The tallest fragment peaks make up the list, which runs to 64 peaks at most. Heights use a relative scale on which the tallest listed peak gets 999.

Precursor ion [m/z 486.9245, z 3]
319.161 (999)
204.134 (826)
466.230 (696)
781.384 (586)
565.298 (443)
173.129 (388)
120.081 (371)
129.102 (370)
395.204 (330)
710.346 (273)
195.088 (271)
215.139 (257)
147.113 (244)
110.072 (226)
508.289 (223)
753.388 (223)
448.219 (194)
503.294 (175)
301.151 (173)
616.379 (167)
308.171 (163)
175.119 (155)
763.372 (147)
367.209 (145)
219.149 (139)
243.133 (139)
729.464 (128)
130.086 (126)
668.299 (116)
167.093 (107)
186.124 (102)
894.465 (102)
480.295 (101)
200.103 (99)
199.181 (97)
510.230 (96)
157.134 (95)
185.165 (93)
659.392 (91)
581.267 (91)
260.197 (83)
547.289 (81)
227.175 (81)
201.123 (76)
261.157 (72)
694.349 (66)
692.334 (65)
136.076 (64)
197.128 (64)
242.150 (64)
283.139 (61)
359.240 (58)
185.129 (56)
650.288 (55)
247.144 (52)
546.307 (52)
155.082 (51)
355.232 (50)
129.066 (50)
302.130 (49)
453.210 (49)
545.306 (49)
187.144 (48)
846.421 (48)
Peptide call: SLGHISDAIVFN(+0.98)GK, high
Calculated mass: 1457.7514 Da
Precursor mass error: +0.2 ppm
Matched intensity: 75%
Backbone bonds with an ion: 10 of 13
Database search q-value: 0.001
Labelled peaks: 110.072 [imm. H], 120.081 [imm. F], 129.102 [y1-H2O], 130.086 [y1-NH3], 147.113 [y1], 157.134 [internal AI-CO], 167.093 [internal GH-CO], 173.129 [a2], 185.129 [internal AI], 186.124 [y2-H2O], 195.088 [internal GH], 201.123 [b2], 204.134 [y2], 219.149 [internal VF-CO], 247.144 [internal VF], 301.151 [y3-H2O], 308.171 [internal LGH], 319.161 [y3], 367.209 [a4], 395.204 [b4], 448.219 [y4-H2O], 453.210 [internal HISD], 466.230 [y4], 480.295 [a5], 508.289 [b5], 565.298 [y5], 692.334 [b7-H2O], 710.346 [b7], 753.388 [a8], 763.372 [b8-H2O], 781.384 [b8], 894.465 [b9]

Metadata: The study's record names Spodoptera frugiperda and Trichoplusia ni. The digestion used trypsin. Charge deconvolution was applied to those fragments whose charge was readable.